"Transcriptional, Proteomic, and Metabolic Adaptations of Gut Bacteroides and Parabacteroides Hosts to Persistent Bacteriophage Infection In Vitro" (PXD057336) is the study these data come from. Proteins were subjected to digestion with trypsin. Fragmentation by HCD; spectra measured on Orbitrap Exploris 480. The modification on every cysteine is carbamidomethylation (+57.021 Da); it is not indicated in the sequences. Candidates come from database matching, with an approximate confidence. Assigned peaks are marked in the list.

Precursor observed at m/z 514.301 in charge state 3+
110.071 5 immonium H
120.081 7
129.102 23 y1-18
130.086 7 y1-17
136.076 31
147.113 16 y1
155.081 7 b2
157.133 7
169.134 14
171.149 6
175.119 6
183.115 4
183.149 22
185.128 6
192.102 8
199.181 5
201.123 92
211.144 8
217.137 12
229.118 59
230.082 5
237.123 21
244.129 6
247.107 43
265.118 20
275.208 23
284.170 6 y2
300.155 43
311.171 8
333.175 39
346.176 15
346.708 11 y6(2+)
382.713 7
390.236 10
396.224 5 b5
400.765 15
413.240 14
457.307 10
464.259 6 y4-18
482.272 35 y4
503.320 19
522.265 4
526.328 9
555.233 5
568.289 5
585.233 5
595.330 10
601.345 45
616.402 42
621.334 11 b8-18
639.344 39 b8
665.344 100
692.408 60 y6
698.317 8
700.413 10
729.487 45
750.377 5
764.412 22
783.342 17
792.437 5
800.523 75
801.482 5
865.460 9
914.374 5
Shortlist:
- AT(-h2o)GAIVSGPIPLPTHK	0.30
- ATGAIVS(-h2o)GPIPLPTHK	0.05
Same sequence; the site is what is uncertain.
Precursor neutral mass: 1539.881 Da